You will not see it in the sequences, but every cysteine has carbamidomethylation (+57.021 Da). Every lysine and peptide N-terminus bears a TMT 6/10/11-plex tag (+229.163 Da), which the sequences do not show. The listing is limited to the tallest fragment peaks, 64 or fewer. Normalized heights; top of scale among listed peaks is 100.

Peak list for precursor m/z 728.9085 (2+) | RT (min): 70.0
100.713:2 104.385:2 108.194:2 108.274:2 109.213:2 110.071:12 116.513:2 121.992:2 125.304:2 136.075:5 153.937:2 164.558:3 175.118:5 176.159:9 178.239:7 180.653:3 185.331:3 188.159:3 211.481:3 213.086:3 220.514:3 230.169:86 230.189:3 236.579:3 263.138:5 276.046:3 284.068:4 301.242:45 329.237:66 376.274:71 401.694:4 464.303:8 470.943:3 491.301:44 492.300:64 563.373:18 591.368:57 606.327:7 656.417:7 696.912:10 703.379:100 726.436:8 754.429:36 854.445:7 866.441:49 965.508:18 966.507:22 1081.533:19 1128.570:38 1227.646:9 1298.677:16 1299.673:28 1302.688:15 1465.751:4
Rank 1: VYVYPDDK (confidence 99%)
Precursor mass error: +0.6 ppm; Explained intensity: 81%; Bond coverage: 7 of 7; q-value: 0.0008; Protein match: Multifunctional fusion protein (ALDH4A1, A0ABI7YPM2); Residues: 455-462; Measured neutral mass: 1455.802 Da
Interpreted peaks:
100.713 2 none
104.385 2 none
108.194 2 none
108.274 2 none
109.213 2 none
110.071 12 none
116.513 2 none
121.992 2 none
125.304 2 none
136.075 5 imm. Y
153.937 2 none
164.558 3 none
175.118 5 none
176.159 9 none
178.239 7 none
180.653 3 none
185.331 3 none
188.159 3 none
211.481 3 none
213.086 3 int. PD
220.514 3 none
230.169 86 tag ion
230.189 3 none
236.579 3 none
263.138 5 int. YV
276.046 3 none
284.068 4 none
301.242 45 a1
329.237 66 b1
376.274 71 y1
401.694 4 none
464.303 8 a2
470.943 3 none
491.301 44 y2
492.300 64 b2
563.373 18 a3
591.368 57 b3
606.327 7 y3
656.417 7 none
696.912 10 none
703.379 100 y4
726.436 8 a4
754.429 36 b4
854.445 7 none
866.441 49 y5
965.508 18 y6
966.507 22 b6
1081.533 19 b7
1128.570 38 y7
1227.646 9 none
1298.677 16 none
1299.673 28 none
1302.688 15 none
1465.751 4 none

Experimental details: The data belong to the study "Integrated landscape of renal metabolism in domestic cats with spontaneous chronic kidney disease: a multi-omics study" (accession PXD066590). Taxon: Felis catus. Sample details: material: kidney cortex. Proteolysis was carried out with trypsin. Run on Orbitrap Fusion Lumos.